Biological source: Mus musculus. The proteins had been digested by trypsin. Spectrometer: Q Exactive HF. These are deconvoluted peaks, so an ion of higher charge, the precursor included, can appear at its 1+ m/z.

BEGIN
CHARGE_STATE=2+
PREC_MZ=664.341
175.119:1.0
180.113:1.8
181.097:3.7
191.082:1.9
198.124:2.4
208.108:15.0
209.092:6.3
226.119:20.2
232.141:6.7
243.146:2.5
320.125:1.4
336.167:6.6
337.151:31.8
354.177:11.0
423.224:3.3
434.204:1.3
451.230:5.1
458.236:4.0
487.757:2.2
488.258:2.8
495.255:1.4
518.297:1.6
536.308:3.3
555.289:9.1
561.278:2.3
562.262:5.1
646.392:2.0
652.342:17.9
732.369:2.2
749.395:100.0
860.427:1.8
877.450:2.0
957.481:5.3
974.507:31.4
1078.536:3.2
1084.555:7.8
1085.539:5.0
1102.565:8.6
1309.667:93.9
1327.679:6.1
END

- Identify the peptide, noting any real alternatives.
  QPQPQPPPPEGR (confidence 99%)

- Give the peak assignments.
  [(175.119, "y1"), (198.124, "a2"), (208.108, "b2-H2O"), (209.092, "b2-NH3"), (226.119, "b2"), (232.141, "y2"), (336.167, "b3-H2O"), (337.151, "b3-NH3"), (354.177, "b3"), (434.204, "b4-NH3"), (451.230, "b4"), (458.236, "y4"), (487.757, "y9++"), (555.289, "y5"), (561.278, "b5-H2O"), (562.262, "b5-NH3"), (652.342, "y6"), (732.369, "y7-NH3"), (749.395, "y7"), (860.427, "y8-NH3"), (877.450, "y8"), (957.481, "y9-NH3"), (974.507, "y9"), (1078.536, "b10-H2O"), (1084.555, "y10-H2O"), (1085.539, "y10-NH3"), (1102.565, "y10"), (1327.679, "precursor")]

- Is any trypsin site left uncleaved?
  No site was missed.

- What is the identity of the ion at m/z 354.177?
  What appears at m/z 354.177 is b3, namely the first 3 residues (QPQ), charge 1+.